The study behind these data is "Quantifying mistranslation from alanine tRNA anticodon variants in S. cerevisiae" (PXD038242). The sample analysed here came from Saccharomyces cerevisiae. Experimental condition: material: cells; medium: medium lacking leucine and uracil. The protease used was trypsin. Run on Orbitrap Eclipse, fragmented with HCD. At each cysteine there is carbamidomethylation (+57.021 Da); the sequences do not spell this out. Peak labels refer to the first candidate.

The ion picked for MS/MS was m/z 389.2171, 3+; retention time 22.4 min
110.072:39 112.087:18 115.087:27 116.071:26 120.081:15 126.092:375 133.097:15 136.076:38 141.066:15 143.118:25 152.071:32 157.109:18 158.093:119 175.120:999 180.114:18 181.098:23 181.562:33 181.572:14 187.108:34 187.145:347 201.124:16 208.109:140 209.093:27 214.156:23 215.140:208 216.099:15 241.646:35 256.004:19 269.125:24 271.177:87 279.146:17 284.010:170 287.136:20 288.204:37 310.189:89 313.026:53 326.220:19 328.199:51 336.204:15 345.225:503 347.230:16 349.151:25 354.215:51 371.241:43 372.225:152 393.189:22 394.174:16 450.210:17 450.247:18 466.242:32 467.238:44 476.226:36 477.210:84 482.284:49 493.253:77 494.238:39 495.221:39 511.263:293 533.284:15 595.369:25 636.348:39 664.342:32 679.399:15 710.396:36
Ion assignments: 110.072 (imm. H), 112.087 (imm. R-NH3), 126.092 (imm. K(ac)-NH3), 143.118 (a1+), 157.109 (y1-H2O+), 158.093 (y1-NH3+), 175.120 (y1+), 214.156 (a2+), 241.646 (y3++), 328.199 (y2-NH3+), 345.225 (y2+), 482.284 (y3+), 595.369 (y4+), 710.396 (y5+)
Likeliest peptide: K[+42.0106]ADVDLHK[+42.0106]R, probability 0.90
Molecular formula: C50H84N16O16; Explained intensity: 46%; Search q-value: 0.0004; Organism: Saccharomyces cerevisiae